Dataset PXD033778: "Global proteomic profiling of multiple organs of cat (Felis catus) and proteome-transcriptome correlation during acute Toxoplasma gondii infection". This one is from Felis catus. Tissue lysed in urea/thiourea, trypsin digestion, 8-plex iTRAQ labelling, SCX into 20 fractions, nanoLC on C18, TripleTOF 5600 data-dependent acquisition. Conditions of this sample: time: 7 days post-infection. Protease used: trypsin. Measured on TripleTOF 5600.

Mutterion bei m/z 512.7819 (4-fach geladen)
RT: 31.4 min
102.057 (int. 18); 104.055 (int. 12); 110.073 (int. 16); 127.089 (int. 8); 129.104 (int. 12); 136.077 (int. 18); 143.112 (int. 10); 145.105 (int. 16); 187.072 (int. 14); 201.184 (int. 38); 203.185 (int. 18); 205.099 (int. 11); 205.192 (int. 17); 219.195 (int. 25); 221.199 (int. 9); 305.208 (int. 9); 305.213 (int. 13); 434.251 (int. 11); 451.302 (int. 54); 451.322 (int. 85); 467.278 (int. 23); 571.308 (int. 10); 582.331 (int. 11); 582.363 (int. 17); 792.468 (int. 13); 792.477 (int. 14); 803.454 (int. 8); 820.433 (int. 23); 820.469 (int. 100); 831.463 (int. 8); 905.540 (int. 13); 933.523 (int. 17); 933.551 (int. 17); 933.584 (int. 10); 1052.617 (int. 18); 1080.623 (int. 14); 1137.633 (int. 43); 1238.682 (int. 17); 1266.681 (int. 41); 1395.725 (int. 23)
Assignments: 451.322 (y1); 582.363 (y2); 820.469 (b4); 933.551 (b5); 467.278 (b5²⁺); 1080.623 (b6); 1137.633 (b7); 1266.681 (b8); 1395.725 (b9); 792.468 (a4); 1238.682 (a8); 187.072 (int(GE)); 205.099 (int(FG)); 104.055 (imm. M); 305.213 (cleaved tag)
Candidate: [iTRAQ8plex]-RVMEIFGEEAMK[iTRAQ8plex], 0.99
Modifications: an iTRAQ 8-plex tag on the N-terminus and an iTRAQ 8-plex tag on K12; Molecular formula: C76[13C]14H150N22[15N]2O25S2; Precursor mass error: -3.5 ppm; Cleavages seen: 8 of 11; Protein match: GTPase, IMAP family member 5 (GIMAP5, A0ABI8AB90); Position in protein: 142-153; Neutral mass: 2047.098 Da; Residues whose order the peaks leave open: R1-E4